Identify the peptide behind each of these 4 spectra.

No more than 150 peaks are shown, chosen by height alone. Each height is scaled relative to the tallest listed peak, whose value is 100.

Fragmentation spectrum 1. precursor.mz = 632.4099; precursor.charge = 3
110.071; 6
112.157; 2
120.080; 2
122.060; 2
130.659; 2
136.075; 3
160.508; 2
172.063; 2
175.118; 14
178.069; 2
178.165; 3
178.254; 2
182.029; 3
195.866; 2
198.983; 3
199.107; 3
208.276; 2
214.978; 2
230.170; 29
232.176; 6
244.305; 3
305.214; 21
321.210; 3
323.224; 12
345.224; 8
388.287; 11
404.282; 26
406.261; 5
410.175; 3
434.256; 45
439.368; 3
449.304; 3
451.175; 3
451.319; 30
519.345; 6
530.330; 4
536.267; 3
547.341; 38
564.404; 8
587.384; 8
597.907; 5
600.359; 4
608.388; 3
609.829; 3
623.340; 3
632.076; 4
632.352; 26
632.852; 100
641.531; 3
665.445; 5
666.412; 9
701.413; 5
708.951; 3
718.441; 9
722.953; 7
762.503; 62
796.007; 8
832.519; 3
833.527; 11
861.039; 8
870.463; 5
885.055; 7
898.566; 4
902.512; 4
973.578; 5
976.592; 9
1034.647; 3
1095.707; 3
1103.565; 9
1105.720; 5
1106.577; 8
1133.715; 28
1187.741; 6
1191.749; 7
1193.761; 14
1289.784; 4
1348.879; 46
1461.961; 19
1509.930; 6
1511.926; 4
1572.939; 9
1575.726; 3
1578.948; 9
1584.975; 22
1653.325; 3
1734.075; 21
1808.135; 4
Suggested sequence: [TMTpro]-ELPGK[TMTpro]PTIK[TMTpro] (0.99)
Mass error: +0.3 ppm; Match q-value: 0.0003; Source protein: Myosin-binding protein C, fast-type (Mybpc2, Q5XKE0); Neutral mass: 1894.208 Da
Peak annotations: 199.11 PT internal, 305.21 intact tag, 406.26 a1, 434.26 b1, 451.32 y1, 519.35 a2, 547.34 b2, 564.40 y2, 587.38 PGK[TMTpro] internal, 597.91 y5 2+, 665.45 y3, 666.41 b7 2+, 701.41 b4, 722.95 b8 2+, 762.50 y4, 898.57 PGK[TMTpro]PTI internal, 1105.72 a5, 1133.72 b5, 1348.88 y7, 1461.96 y8

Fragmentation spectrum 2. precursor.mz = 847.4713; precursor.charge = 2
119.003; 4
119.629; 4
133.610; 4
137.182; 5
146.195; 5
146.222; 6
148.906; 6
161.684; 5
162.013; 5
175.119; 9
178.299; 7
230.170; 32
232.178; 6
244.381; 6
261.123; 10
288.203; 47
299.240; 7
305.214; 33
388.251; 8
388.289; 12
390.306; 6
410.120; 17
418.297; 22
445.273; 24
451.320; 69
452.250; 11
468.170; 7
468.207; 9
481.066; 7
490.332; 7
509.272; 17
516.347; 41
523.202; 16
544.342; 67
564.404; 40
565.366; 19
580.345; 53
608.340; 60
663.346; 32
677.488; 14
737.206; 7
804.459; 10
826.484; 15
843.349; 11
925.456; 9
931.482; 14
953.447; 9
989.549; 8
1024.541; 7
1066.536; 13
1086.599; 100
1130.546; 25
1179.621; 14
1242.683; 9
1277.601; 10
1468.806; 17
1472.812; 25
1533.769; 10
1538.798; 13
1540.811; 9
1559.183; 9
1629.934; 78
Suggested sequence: [+304.2071]-M[+15.9949]GVPYC[+45.9877]IIK[+304.2071] (0.90)
Neutral mass: 1692.928 Da
Peak annotations: 305.21 intact tag, 410.12 PYC[+45.9877] internal, 445.27 b2-CH4SO, 451.32 y1, 452.25 b1, 509.27 b2, 523.20 PYC[+45.9877]I internal, 544.34 b3-CH4SO, 564.40 y2, 580.35 a3, 608.34 b3, 677.49 y3, 804.46 b5-CH4SO, 826.48 y4, 989.55 y5, 1066.54 b7-CH4SO, 1086.60 y6, 1130.55 b7, 1179.62 b8-CH4SO, 1242.68 y8

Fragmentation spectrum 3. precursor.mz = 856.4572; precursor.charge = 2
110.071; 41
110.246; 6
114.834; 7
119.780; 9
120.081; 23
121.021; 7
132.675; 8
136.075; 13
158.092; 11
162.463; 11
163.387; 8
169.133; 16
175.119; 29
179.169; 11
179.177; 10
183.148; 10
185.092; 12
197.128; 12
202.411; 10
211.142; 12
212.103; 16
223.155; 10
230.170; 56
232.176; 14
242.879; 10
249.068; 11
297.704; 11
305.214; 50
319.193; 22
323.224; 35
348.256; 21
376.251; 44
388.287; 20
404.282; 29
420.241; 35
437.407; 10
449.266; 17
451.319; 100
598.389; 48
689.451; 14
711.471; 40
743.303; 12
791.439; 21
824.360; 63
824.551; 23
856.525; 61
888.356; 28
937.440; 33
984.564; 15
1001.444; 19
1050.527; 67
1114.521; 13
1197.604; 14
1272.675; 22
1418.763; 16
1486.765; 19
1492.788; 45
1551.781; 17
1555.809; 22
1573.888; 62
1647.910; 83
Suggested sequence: [+304.2071]-AM[+15.9949]C[+45.9877]TDILFK[+304.2071] (0.90)
Source protein: 1-phosphatidylinositol 4,5-bisphosphate phosphodiesterase (Plcb4, Q91UZ1); Neutral mass: 1710.900 Da
Peak annotations: 120.08 imm(F), 305.21 intact tag, 348.26 a1, 376.25 b1, 451.32 y1, 598.39 y2, 711.47 y3, 824.36 b5-CH4SO, 824.55 y4, 888.36 b5, 937.44 b6-CH4SO, 1001.44 b6, 1050.53 b7-CH4SO, 1114.52 b7

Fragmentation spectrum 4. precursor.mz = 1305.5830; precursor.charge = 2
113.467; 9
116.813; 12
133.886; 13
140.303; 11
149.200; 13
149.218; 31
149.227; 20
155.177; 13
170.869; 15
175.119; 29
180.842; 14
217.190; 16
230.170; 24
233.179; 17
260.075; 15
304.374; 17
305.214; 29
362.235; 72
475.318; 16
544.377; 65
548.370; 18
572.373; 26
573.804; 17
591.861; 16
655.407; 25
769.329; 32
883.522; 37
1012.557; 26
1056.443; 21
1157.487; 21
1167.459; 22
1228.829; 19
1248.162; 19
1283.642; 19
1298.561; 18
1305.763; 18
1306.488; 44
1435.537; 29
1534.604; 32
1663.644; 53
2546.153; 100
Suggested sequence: [+304.2071]-GPIM[+15.9949]LDEVEC[+45.9877]TGTESSLASC[+45.9877]R (0.90)
Source protein: Galectin-3-binding protein (Lgals3bp, Q07797); Neutral mass: 2609.151 Da
Peak annotations: 175.12 y1, 305.21 intact tag, 362.24 b1, 544.38 a3, 572.37 b3, 655.41 b4-CH4SO, 769.33 y7, 883.52 b6-CH4SO, 1012.56 b7-CH4SO, 1056.44 y10, 1157.49 y11, 1435.54 y13, 1534.60 y14, 1663.64 y15

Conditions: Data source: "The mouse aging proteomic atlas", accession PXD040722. The sample was prepared from Mus musculus. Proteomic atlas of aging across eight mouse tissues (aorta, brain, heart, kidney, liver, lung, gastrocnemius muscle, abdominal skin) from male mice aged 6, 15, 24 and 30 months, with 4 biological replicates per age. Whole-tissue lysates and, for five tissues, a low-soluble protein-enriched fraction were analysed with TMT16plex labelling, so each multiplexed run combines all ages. Proteins were proteolysed with trypsin. What were the spectra measured on? Orbitrap Fusion Lumos.